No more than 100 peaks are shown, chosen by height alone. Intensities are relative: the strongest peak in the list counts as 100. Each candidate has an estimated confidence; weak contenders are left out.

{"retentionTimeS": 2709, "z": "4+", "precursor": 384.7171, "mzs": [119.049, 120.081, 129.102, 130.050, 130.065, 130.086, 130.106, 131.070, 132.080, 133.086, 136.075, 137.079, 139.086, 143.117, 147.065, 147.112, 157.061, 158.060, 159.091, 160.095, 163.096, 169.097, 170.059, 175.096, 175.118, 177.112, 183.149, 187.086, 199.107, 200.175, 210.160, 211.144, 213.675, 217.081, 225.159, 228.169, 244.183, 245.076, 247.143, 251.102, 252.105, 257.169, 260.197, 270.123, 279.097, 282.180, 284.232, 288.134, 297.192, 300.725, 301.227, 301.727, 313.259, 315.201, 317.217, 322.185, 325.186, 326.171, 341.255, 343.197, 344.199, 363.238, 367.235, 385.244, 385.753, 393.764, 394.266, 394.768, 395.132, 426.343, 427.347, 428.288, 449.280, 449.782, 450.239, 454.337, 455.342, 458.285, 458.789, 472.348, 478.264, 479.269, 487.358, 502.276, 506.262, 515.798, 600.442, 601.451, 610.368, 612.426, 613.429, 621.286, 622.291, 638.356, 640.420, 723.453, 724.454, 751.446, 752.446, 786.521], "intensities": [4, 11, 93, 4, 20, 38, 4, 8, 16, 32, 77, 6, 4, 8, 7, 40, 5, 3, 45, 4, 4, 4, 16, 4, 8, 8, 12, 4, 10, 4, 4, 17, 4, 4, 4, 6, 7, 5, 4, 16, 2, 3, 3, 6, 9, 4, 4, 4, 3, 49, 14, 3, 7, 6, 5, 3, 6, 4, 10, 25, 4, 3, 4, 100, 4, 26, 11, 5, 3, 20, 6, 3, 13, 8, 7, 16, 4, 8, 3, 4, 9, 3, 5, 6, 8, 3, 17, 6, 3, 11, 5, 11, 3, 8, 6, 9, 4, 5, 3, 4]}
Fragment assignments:
ion	m/z
y1-H2O	129.102
y1-NH3	130.086
Imm-Y	136.075
Imm-Y isotope	137.079
y1	147.112
Imm-W	159.091
Imm-W isotope	160.095
b3-H2O 2+	163.096
a2	200.175
b2-H2O	210.160
b2-NH3	211.144
internal DE-CO	217.081
b2	228.169
y4 2+	244.183
internal DE	245.076
internal DY-CO	251.102
internal DY-CO isotope	252.105
y2	260.197
internal DY	279.097
internal LK[Trimethyl]	284.232
y5 2+	300.725
y5 2+ isotope	301.227
y5 2+ 2nd isotope	301.727
a3	315.201
y3	317.217
b3-H2O	325.186
b3-NH3	326.171
internal LK[Trimethyl]G	341.255
b3	343.197
b3 isotope	344.199
y6 2+	393.764
y6 2+ isotope	394.266
y6 2+ 2nd isotope	394.768
y7-H2O 2+	449.280
y7-H2O 2+ isotope	449.782
internal LK[Trimethyl]GL	454.337
internal LK[Trimethyl]GL isotope	455.342
y7 2+	458.285
y7 2+ isotope	458.789
a4	478.264
a4 isotope	479.269
y4	487.358
b4	506.262
y8 2+	515.798
y5	600.442
b5	621.286
b5 isotope	622.291
y6	786.521
Peptide call: KVDYDEWLK[Trimethyl]GLK, probability 90%
Elemental formula: C73H114N16O20 | Theoretical neutral mass: 1534.8395 Da | Explained intensity: 60% | Bonds covered: 10 of 11 | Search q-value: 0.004 | Precursor neutral mass: 1534.839 Da

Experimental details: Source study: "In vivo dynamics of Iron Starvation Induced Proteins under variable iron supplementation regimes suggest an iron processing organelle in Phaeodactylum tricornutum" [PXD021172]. The sample was obtained from Phaeodactylum tricornutum. Proteins were cut into peptides with trypsin. The mass spectrometer used for acquisition was Q Exactive Plus.